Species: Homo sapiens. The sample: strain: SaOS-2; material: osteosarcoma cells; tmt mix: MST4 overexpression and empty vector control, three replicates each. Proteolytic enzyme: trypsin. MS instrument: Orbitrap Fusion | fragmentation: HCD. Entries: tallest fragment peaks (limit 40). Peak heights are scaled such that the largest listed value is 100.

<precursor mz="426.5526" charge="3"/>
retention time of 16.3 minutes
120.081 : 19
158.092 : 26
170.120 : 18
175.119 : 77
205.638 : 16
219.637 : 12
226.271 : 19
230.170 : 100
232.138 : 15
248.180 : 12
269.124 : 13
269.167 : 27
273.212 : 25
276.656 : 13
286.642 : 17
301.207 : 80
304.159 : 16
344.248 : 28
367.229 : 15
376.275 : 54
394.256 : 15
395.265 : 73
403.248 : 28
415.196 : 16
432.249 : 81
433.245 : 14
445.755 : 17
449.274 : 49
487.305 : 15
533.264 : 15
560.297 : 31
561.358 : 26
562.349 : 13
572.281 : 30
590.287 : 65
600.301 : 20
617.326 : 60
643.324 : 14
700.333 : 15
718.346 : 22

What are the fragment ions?
- 175.12: y1 +R
- 304.16: y2 +E
- 533.26: y4 +TQ
- 590.29: y5 +G
- 718.35: y7 +GA
- 301.21: b1 +[TMT6plex]-A
- 432.25: b2 +M
- 560.30: b3 +Q
- 617.33: b4 +G
- 158.09: y1-NH3
- 415.20: y3-NH3
- 572.28: y5-H2O
- 286.64: y5-H2O++
- 700.33: y7-H2O
- 600.30: b4-NH3
- 273.21: a1
- 230.17: tag ion

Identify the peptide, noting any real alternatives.
[TMT6plex]-AMQGAGTQER (prob. 99%)

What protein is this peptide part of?
Annexin A7 (ANXA7, P20073), residues 269 to 278.

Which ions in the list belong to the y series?
y1, y2, y4, y5 and y7.

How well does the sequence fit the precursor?
Error in ppm: -2.9 (calculated m/z 426.5538).